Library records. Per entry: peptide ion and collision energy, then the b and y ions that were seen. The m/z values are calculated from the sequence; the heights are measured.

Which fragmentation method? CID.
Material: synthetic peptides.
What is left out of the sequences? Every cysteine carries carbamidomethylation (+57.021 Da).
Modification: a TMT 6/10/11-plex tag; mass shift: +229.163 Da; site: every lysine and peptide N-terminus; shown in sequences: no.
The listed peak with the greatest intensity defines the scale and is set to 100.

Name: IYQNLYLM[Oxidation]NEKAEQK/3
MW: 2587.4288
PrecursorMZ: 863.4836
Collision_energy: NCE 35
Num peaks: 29
343.254 38 b1
376.276 50 y1
504.334 48 y2
506.318 20 b2
531.340 80 y5(2+)
595.861 25 y6(2+)
633.377 20 y3
634.376 25 b3
652.882 35 y7(2+)
704.414 32 y4
726.400 18 y8(2+)
748.419 35 b4
782.942 32 y9(2+)
921.016 18 y11(2+)
943.018 32 b11(2+)
978.037 32 y12(2+)
1024.567 25 b6
1042.067 22 y13(2+)
1043.058 73 b13(2+)
1061.672 12 y5
1107.088 38 b14(2+)
1123.598 100 y14(2+)
1137.651 20 b7
1190.714 8 y6
1284.686 5 b8
1304.757 8 y7
1398.729 2 b9
1451.793 5 y8
1527.771 10 b10

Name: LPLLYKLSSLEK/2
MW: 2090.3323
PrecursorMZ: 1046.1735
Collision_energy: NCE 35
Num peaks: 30
343.254 9 b1
376.276 8 y1
440.307 1 b2
505.318 5 y2
553.391 6 b3
618.402 3 y3
631.908 2 y7(2+)
666.475 8 b4
693.960 1 b8(2+)
705.434 6 y4
713.440 5 y8(2+)
737.476 1 b9(2+)
769.982 6 y9(2+)
792.466 14 y5
794.018 4 b10(2+)
829.539 5 b5
858.539 6 b11(2+)
875.050 100 y11(2+)
905.551 13 y6
1186.796 11 b6
1262.808 11 y7
1299.880 8 b7
1386.912 4 b8
1425.872 13 y8
1473.944 2 b9
1538.956 4 y9
1587.029 3 b10
1652.040 1 y10
1716.071 7 b11
1749.093 26 y11

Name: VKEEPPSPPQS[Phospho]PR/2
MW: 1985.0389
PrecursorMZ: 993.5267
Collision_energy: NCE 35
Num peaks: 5
761.334 2 y6
815.539 1 b3
944.582 100 b4
1042.472 3 y9
1225.719 3 b7

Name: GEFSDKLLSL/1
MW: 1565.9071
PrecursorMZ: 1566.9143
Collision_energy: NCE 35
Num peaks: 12
563.303 3 b3
650.335 2 b4
765.362 37 b5
802.560 40 y5
917.587 4 y6
1004.619 6 y7
1122.620 49 b6
1151.687 14 y8
1235.704 79 b7
1280.730 4 y9
1348.788 100 b8
1435.820 40 b9

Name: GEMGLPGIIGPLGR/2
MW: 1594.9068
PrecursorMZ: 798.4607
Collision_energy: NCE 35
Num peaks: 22
287.192 3 b1
416.234 25 b2
442.277 4 y4
499.299 14 y5
547.275 13 b3
604.296 49 b4
612.383 11 y6
717.380 65 b5
725.467 3 y7
782.488 3 y8
814.433 2 b6
871.455 15 b7
879.541 100 y9
984.539 26 b8
992.625 8 y10
1049.647 27 y11
1097.623 23 b9
1154.644 12 b10
1180.687 25 y12
1309.730 4 y13
1364.781 2 b12
1421.802 5 b13

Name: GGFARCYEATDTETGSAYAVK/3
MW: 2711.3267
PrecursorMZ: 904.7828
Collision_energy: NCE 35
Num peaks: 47
287.192 1 b1
359.714 3 b5(2+)
376.276 26 y1
439.729 2 b6(2+)
475.344 20 y2
491.282 2 b3
521.260 3 b7(2+)
546.381 28 y3
562.319 2 b4
577.816 1 y9(2+)
585.782 13 b8(2+)
621.300 4 b9(2+)
628.340 1 y10(2+)
671.824 9 b10(2+)
709.445 45 y4
718.420 2 b5
729.338 100 b11(2+)
771.896 6 y13(2+)
779.862 8 b12(2+)
780.482 23 y5
844.383 29 b13(2+)
867.514 16 y6
878.450 6 b6
894.907 10 b14(2+)
923.417 15 b15(2+)
924.535 22 y7
966.933 19 b16(2+)
1002.452 46 b17(2+)
1025.583 22 y8
1041.514 2 b7
1076.015 2 y17(2+)
1083.984 50 b18(2+)
1111.533 3 y18(2+)
1119.502 42 b19(2+)
1154.625 7 y9
1169.036 34 b20(2+)
1170.556 10 b8
1213.578 4 y20(2+)
1241.594 8 b9
1255.673 45 y10
1342.641 2 b10
1370.700 3 y11
1457.668 6 b11
1471.748 2 y12
1542.785 4 y13
1558.716 2 b12
1687.758 3 b13

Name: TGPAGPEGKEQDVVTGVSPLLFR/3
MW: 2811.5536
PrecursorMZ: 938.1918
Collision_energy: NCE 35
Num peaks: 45
331.218 5 b1
388.239 5 b2
416.258 5 y7(2+)
435.271 3 y3
444.769 3 y8(2+)
485.292 3 b3
544.827 3 y10(2+)
556.329 8 b4
613.351 10 b5
627.366 8 b9(2+)
645.408 15 y5
691.888 19 b10(2+)
715.904 5 y13(2+)
732.440 15 y6
755.917 15 b11(2+)
780.425 3 y14(2+)
813.430 100 b12(2+)
831.509 10 y7
839.446 22 b7
862.965 32 b13(2+)
888.530 27 y8
896.468 14 b8
912.499 42 b14(2+)
959.054 3 y15(2+)
963.023 8 b15(2+)
987.565 25 y16(2+)
989.578 25 y9
991.533 20 b16(2+)
1041.068 19 b17(2+)
1052.086 5 y17(2+)
1084.584 22 b18(2+)
1088.646 25 y10
1100.612 17 y18(2+)
1129.123 17 y19(2+)
1133.110 5 b19(2+)
1164.642 7 y20(2+)
1187.715 58 y11
1189.652 17 b20(2+)
1213.168 17 y21(2+)
1241.679 27 y22(2+)
1246.194 8 b21(2+)
1302.742 8 y12
1319.728 20 b22(2+)
1430.800 8 y13
1559.843 5 y14

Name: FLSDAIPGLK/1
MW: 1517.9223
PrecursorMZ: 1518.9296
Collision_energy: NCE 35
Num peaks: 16
489.360 2 y2
490.323 1 b2
546.381 2 y3
577.355 2 b3
643.434 100 y4
692.382 41 b4
756.518 6 y5
763.419 37 b5
827.555 22 y6
876.503 70 b6
942.582 3 y7
973.556 3 b7
1029.614 4 y8
1030.577 6 b8
1142.698 5 y9
1143.661 18 b9